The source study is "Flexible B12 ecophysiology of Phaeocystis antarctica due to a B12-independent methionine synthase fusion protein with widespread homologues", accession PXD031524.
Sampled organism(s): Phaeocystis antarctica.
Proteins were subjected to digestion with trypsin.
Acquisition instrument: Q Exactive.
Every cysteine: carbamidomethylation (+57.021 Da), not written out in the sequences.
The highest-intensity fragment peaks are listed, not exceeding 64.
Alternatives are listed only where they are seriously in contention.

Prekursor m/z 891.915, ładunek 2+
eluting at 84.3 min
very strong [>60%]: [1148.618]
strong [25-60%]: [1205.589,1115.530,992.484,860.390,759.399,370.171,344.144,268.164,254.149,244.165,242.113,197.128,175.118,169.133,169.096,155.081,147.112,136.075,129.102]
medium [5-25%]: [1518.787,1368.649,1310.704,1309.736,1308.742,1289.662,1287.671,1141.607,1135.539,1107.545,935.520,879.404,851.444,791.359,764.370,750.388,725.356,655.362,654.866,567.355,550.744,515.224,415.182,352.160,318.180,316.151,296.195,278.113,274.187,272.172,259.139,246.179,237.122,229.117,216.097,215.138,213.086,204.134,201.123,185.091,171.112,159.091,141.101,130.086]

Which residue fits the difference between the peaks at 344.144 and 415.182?
Measured gap 71.038 versus residue mass 71.037: a match to alanine (A).

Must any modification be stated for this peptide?
The answer is no.

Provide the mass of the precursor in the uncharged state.
Take the m/z, subtract 1.00728, multiply what remains by 2, and you get 1781.815 Da.

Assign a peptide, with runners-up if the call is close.
DDIAYNVIDMQNFPK (confidence 0.90)

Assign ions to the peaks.
147.112: y1
244.165: y2
764.370: y6
879.404: y7
992.484: y8
1205.589: y10
1368.649: y11
344.144: b3
415.182: b4
791.359: b7
129.102: y1-H2O
130.086: y1-NH3
316.151: a3
136.075: immonium Y

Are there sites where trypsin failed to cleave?
No site was missed.

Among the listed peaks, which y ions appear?
y1, y2, y6, y7, y8, y10 and y11.